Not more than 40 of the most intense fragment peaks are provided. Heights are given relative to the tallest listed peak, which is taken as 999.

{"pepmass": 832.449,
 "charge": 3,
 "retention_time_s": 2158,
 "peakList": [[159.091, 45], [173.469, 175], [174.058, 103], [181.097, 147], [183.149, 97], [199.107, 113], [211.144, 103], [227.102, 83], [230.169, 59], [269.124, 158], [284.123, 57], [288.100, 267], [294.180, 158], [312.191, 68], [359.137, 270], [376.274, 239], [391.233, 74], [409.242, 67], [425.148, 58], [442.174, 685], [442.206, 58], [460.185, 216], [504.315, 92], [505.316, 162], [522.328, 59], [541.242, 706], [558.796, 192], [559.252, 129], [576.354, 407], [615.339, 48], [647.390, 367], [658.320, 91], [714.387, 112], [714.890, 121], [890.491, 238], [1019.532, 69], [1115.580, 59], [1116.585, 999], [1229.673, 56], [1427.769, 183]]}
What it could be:
1. (+42.01)-MNATVVSLPLPTLPEGWAAEK(+229.16) (prob. 99%)
PTMs: acetylation on the N-terminus and a TMT 6/10/11-plex tag on K21; Formula: C111[13C]4H184N25[15N]O33S; Theoretical neutral mass: 2494.3344 Da; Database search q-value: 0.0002; Species: Chaetomium thermophilum; Precursor neutral mass: 2494.325 Da; Order taken from the database: S7-L10, P11-T12, G16-W17
Peaks accounted for: 376.274: y1, 505.316: y2, 576.354: y3, 647.390: y4, 890.491: y6, 1019.532: y7, 1116.585: y8, 558.796: y8^2+, 1229.673: y9, 615.339: y9^2+, 1427.769: y11, 714.387: y11^2+, 174.058: b1, 288.100: b2, 359.137: b3, 460.185: b4, 559.252: b5, 658.320: b6, 442.174: b4-H2O, 541.242: b5-H2O, 181.097: internal PT-H2O, 183.149: internal LP-CO, 199.107: internal PT, 211.144: internal LP, 227.102: internal PE, 284.123: internal PEG, 294.180: internal LPT-H2O, 312.191: internal LPT, 409.242: internal PLPT, 522.328: internal PLPTL, 159.091: imm. W, 230.169: whole tag, 714.890: y11^2+ 13C

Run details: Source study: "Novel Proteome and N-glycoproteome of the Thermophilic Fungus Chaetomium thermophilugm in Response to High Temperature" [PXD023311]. The sample is from Thermochaetoides thermophila. Digestion enzyme: trypsin. The measurements used Q Exactive Plus as the mass spectrometer and HCD for fragmentation.